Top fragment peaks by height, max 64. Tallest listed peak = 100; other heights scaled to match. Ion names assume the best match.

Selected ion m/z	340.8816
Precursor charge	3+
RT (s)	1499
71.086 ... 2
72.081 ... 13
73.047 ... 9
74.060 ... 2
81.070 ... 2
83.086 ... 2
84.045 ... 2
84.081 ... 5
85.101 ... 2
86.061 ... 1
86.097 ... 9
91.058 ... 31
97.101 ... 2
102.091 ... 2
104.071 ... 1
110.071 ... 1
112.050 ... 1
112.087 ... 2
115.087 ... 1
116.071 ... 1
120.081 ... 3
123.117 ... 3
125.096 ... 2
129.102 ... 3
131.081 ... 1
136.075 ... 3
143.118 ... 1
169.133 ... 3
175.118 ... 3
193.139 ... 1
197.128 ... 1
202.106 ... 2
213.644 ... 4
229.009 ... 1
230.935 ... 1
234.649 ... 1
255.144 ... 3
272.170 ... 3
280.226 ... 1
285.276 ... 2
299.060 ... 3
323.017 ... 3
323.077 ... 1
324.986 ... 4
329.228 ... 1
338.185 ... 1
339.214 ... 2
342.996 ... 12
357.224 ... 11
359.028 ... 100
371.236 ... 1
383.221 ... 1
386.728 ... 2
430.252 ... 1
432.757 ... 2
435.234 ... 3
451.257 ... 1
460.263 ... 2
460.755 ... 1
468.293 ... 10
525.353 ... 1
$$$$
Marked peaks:
175.118  y1
272.170  y2
371.236  y3
468.293  y4
234.649  y4 2+
357.224  b3
255.144  y2-NH3
339.214  b3-H2O
329.228  a3
72.081  imm V
86.097  imm L/I
112.087  imm R-NH3
Rank 1: RLSPVPVPR 99%
Mods: none
Chemical formula: C46H81N15O11
Precursor mass error: -1.0 ppm
Matched intensity: 20%
Backbone bonds with an ion: 5 of 8
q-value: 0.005
From protein: RNA-binding protein Raly (RALY, Q9UKM9)
Residues: 133-141
Measured neutral mass: 1019.623 Da
Order not fixed by the main ion series: R1-S3, P4-V5

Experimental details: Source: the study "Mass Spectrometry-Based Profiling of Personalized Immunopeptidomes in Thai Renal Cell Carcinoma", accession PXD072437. Sample: Homo sapiens. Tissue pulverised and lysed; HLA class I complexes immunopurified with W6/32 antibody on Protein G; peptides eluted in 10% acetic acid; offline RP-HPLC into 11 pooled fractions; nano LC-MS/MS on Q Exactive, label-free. Experimental condition: material: kidney tumour tissue; clinical group: renal cell carcinoma; extract: HLA class I immunopeptides (W6/32 immunoprecipitation); fraction: 1. Protease digestion: not performed. The experiment used Q Exactive HF as its mass spectrometer.